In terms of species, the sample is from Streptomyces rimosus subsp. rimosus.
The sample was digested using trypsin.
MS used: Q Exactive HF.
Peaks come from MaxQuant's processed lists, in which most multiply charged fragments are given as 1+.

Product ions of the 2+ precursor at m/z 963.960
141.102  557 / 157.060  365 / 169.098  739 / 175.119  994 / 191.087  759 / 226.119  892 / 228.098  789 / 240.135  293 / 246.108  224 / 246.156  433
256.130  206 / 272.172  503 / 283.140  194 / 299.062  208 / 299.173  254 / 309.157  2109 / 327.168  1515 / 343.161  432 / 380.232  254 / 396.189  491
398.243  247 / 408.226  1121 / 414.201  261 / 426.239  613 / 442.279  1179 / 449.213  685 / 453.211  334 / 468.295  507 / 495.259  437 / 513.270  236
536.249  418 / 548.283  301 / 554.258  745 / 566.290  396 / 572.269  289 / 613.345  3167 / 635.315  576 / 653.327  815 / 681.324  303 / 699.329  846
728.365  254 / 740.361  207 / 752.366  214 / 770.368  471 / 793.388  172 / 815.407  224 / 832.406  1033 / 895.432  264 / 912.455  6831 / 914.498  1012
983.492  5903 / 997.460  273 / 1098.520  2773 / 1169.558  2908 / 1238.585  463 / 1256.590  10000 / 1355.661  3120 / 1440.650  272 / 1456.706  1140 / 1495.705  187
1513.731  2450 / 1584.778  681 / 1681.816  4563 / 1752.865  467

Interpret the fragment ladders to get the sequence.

The precursor at m/z 963.960, charge 2+, has a neutral mass of 1925.905 Da.

From the C-terminus, the y series, with water plus one proton (19.018) as its origin:
y1 175.119: +156.101 = R
y2 246.156: +71.037 = A
y4 442.279: +196.123 = a mass that would fit P + V
y6 613.345: +171.066 = a mass that would fit G + N
y7 728.365: +115.020 = D
y8 815.407: +87.042 = S
y9 912.455: +97.048 = P
y10 983.492: +71.037 = A
y11 1098.520: +115.028 = D
y12 1169.558: +71.038 = A
y13 1256.590: +87.032 = S
y14 1355.661: +99.071 = V
y15 1456.706: +101.045 = T
y16 1513.731: +57.025 = G
y17 1584.778: +71.047 = A
y18 1681.816: +97.038 = P
y19 1752.865: +71.049 = A
Beyond the last y ion, up to the whole peptide (MH+): 174.05 = a gap consistent with S + S

b ladder as read from the N-terminus, with a proton (1.007) as the base:
b 246.108: +245.101 = a mass that would fit M + N
b 343.161: +97.053 = P
b 414.201: +71.040 = A
b 572.269: +158.068 = a mass that would fit A + S, or G + T

Combined: <gap 174.05>APAGTVSADAPSD<gap 171.066><gap 196.123>AR. These steps give only the mass of each gap.

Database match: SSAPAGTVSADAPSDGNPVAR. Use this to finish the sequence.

174.05: SS, 174.064 by calculation
171.066: GN, 171.064 by calculation
196.123: PV, 196.121 by calculation
Whole peptide: calculated 1925.908 Da, measured 1925.905.

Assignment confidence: 0.99
Interpreted peaks: y1 175.119, y2 246.156, y4 442.279, y6 613.345, y7 728.365, y8 815.407, y9 912.455, y10 983.492, y11 1098.520, y12 1169.558, y13 1256.590, y14 1355.661, y15 1456.706, y16 1513.731, y17 1584.778, y18 1681.816, y19 1752.865, b3 246.108, b4 343.161, b5 414.201, b7 572.269, y9-NH3 895.432, y13-H2O 1238.585, y16-H2O 1495.705, y18-H2O++ 832.406, b2-H2O 157.060, b3-H2O 228.098, b5-H2O 396.189, b6-H2O 453.211, b7-H2O 554.258, b8-H2O 653.327, b9-H2O 740.361, b12-H2O 997.460, internal AP-CO 141.102, internal AP 169.098, internal PAG 226.119, internal APA 240.135, internal SAP 256.130, internal SAPA 327.168, internal PAGTV 426.239, internal PAGTVS 513.270